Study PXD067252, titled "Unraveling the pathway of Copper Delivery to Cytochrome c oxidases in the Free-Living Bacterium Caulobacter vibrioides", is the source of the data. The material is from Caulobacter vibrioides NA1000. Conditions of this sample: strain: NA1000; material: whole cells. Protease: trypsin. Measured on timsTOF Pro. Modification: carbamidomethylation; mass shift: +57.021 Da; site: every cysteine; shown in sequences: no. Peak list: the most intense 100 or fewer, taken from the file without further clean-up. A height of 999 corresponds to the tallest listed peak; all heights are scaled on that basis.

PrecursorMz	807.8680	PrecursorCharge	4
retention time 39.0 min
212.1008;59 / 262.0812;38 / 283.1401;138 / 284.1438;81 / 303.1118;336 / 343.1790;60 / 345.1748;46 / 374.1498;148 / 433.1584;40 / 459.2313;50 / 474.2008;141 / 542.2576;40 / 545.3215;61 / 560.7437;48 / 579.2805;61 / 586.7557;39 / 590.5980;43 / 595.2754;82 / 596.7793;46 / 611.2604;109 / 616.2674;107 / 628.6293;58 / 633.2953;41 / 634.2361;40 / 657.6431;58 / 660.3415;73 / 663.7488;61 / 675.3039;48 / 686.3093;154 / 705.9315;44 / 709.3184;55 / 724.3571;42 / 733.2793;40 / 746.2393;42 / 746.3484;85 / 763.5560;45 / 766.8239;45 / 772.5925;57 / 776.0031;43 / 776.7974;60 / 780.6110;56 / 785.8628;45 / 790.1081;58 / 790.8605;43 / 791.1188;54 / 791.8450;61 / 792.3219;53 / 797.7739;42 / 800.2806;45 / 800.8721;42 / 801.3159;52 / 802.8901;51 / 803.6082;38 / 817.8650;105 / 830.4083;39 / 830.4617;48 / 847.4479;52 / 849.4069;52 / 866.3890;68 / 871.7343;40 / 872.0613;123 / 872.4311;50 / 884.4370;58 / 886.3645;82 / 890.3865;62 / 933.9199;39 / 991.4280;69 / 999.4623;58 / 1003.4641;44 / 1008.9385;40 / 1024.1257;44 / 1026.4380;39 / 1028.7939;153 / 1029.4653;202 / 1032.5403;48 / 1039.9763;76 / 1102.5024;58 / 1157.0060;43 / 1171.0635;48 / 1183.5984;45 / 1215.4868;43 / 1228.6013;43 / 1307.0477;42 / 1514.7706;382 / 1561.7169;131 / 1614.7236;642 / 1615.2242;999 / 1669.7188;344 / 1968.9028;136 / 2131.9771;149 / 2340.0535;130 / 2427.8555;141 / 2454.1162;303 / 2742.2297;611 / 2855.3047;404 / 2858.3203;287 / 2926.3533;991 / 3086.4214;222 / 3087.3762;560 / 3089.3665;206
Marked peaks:
| m/z | ion |
|---|---|
| 303.1118 | b3 |
| 374.1498 | b4 |
| 474.2008 | int. CALE |
| 545.3215 | y4 |
| 586.7557 | y10-17(2+) |
| 595.2754 | y10(2+) |
| 616.2674 | b6 |
| 660.3415 | y5 |
| 709.3184 | y12(2+) |
| 766.8239 | y13(2+) |
| 790.1081 | y27(4+) |
| 803.6082 | precursor-17(4+) |
| 871.7343 | y22(3+) |
| 890.3865 | y7 |
| 1026.4380 | b9 |
| 1029.4653 | y26(3+) |
| 1614.7236 | precursor(2+) |
| 1615.2242 | precursor(2+) iso1 |
| 1669.7188 | y14 |
| 1968.9028 | y17 |
| 2131.9771 | y18 |
| 2340.0535 | y20 |
| 2454.1162 | b22 |
| 2742.2297 | y23 |
| 2855.3047 | y24 |
| 2926.3533 | y25 |
| 3086.4214 | y26 |
Plausible peptides:
- AACALECIHAYSLVHDDLPAMDDDDVRR 99%
Calculated mass: 3227.4434 Da
Error: -0.2 ppm
Explained intensity: 54%
Cleavages seen: 18 of 27
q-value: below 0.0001
Source protein: Dimethylallyltransferase/geranyltranstransferase (CCNA_02150, A0A0H3C9P5)
Taxon: Caulobacter vibrioides
Measured neutral mass: 3227.443 Da
Order taken from the database: C7-I8, S12-V14, D17-L18, P19-M21, D25-R28